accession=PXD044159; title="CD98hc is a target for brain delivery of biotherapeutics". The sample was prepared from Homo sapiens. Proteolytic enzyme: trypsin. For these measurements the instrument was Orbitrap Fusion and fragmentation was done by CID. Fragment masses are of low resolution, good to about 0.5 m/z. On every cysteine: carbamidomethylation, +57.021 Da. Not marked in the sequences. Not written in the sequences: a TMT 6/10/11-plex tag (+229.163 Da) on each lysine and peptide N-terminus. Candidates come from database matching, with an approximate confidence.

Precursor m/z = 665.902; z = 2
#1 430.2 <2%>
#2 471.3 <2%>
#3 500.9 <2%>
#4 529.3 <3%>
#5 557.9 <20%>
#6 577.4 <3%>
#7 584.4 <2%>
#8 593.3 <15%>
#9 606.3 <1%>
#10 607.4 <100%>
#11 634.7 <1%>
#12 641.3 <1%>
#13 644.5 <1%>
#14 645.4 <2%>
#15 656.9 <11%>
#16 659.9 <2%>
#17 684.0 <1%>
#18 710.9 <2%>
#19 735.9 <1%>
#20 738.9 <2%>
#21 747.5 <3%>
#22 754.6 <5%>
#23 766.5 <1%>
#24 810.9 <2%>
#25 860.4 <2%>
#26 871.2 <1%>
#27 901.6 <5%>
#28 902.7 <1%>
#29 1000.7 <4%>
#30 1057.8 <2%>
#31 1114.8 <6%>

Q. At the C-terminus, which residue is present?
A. Valine (V).

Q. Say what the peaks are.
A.
ion	m/z
prec-H2O++	656.9
b10	1114.8
b6	754.6
b7	901.6
b8	1000.7
y6	577.4
y8	747.5
y9	860.4
y5	430.2
b4	584.4
b3	471.3
b9	1057.8
b7 iso1	902.7

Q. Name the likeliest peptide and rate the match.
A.
  GAIIGLM[Oxidation]VGGVV (confidence 0.99)

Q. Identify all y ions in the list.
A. y5, y6, y8 and y9.

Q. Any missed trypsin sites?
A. None were missed.